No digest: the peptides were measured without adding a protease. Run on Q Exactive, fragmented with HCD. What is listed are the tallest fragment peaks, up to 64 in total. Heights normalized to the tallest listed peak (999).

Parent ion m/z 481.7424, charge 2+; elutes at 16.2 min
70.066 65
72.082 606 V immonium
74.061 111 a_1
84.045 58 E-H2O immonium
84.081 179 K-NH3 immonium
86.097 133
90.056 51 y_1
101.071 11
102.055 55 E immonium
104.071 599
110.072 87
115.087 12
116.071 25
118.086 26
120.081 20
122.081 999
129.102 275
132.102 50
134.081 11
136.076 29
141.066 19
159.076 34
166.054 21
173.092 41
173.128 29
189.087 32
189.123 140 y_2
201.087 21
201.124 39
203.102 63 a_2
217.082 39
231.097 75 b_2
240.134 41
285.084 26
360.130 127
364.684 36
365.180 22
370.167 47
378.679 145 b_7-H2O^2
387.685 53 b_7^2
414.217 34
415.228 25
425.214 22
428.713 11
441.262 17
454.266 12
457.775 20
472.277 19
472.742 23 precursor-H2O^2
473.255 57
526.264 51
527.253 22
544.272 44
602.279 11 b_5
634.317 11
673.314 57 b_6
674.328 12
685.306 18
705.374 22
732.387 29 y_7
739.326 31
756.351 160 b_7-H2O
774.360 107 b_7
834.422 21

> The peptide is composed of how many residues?
Number of residues: 9.

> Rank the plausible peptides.
TEKENATVA
Conf.: 0.99

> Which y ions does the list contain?
y1, y2 and y7.

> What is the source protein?
FAS-associated death domain protein (FADD, Q13158), residues 151 to 159.